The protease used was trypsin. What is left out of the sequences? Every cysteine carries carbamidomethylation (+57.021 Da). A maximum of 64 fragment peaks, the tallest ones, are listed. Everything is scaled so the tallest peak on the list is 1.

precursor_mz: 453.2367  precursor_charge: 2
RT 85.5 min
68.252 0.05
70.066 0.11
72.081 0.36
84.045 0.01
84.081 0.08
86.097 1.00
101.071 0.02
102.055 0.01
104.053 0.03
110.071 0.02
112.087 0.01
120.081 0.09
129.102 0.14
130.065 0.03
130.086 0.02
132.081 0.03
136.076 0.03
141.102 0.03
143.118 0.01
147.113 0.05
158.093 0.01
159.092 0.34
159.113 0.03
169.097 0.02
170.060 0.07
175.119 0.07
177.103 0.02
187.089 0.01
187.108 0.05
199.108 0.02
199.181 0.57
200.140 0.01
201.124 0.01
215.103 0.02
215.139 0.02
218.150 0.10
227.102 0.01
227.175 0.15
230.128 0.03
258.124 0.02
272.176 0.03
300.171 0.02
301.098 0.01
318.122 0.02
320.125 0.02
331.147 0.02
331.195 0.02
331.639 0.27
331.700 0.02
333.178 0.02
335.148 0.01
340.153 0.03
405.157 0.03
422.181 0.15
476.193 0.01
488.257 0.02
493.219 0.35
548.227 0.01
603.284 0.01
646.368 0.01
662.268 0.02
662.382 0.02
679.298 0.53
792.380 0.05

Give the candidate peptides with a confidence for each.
{"LLWASCR": 0.99}

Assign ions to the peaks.
86.097 imm L/I | 199.181 a2 | 679.298 y5 | 493.219 y4 | 159.092 imm W | 331.639 y5-NH3²⁺ | 422.181 y3 | 227.175 b2 | 175.119 y1 | 792.380 y6 | 405.157 y3-NH3 | 272.176 int(LW-CO) | 340.153 y5²⁺ | 230.128 int(WA-CO) | 300.171 int(LW) | 318.122 y2-NH3 | 662.268 y5-NH3 | 258.124 int(WA) | 331.147 y5-H2O²⁺ | 158.093 y1-NH3 | 335.148 y2 | 112.087 imm R-NH3 | 476.193 y4-NH3